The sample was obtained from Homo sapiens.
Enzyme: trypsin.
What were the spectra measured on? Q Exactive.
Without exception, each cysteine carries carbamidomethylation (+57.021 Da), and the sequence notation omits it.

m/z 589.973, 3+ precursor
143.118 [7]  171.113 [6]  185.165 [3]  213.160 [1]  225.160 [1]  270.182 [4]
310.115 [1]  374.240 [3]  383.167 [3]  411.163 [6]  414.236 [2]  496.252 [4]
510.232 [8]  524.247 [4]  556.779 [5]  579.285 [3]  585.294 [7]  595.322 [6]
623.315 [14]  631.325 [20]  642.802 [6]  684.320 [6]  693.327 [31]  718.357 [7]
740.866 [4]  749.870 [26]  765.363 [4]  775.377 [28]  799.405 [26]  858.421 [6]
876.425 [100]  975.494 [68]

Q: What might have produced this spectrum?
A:
* AVVITDGHVTGSPCGGIK (prob. 0.99)

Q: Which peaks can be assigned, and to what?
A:
a2: 143.118
b2: 171.113
int VI-28: 185.165
int VI: 213.160
b3: 270.182
int DGH: 310.115
y4: 374.240
int TDGH: 411.163
y11^2: 556.779
y12^2: 585.294
y6: 631.325
y13^2: 642.802
y14-18^2: 684.320
y14^2: 693.327
y7: 718.357
y15-18^2: 740.866
y15^2: 749.870
y8: 775.377
y16^2: 799.405
y9-18: 858.421
y9: 876.425
y10: 975.494

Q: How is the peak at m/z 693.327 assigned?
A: m/z 693.327 is due to y14^2, that is, the last 14 residues (TDGHVTGSPCGGIK), charge 2+.

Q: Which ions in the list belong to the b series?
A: b2 and b3.